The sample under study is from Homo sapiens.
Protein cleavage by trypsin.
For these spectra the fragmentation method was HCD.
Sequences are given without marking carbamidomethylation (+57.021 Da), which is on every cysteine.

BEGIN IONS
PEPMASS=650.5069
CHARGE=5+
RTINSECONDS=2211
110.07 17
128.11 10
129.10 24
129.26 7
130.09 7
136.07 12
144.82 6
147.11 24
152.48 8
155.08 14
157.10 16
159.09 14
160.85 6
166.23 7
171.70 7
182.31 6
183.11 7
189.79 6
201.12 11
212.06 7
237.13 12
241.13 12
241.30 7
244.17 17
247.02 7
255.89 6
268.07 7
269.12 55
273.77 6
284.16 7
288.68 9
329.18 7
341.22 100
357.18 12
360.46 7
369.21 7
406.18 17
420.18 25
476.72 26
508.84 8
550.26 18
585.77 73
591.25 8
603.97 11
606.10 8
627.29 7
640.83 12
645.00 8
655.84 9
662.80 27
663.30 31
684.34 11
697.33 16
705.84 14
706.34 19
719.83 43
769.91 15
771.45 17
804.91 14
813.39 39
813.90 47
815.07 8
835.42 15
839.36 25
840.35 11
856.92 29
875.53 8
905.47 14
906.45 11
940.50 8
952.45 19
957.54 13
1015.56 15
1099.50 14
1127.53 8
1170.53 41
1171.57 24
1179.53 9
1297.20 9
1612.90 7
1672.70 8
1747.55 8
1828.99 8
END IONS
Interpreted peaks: 110.07 [immonium H] | 129.10 [y(1)-H2O] | 130.09 [y(1)-NH3] | 147.11 [y(1)] | 155.08 [int(PG)] | 159.09 [immonium W] | 212.06 [b(2)-NH3] | 244.17 [y(2)] | 269.12 [int(PGN)] | 341.22 [y(3)] | 420.18 [b(7) 2+] | 476.72 [b(8) 2+] | 550.26 [b(9) 2+] | 585.77 [b(10) 2+] | 603.97 [y(16) 3+] | 655.84 [y(11) 2+] | 662.80 [b(12) 2+] | 663.30 [b(12) 2+ 13C] | 719.83 [b(13) 2+] | 813.39 [y(14) 2+] | 813.90 [y(14) 2+ 13C] | 856.92 [y(15) 2+] | 940.50 [y(8)-NH3] | 1099.50 [b(9)] | 1170.53 [b(10)]
Assignment: NNDSRDHIFAPGNPSSDLDHTWTNSKPPK via the M+1 peak (good, 85%)
Formula: C139H207N43O48; Explained intensity: 54%; Protein: Protein prune homolog 2 (PRUNE2, Q8WUY3); Protein's organism: Homo sapiens; Neutral mass: 3247.498 Da (M+1 peak); Residues the ladder does not order: N1-H7, P11-G12, S16-L18, D19-K26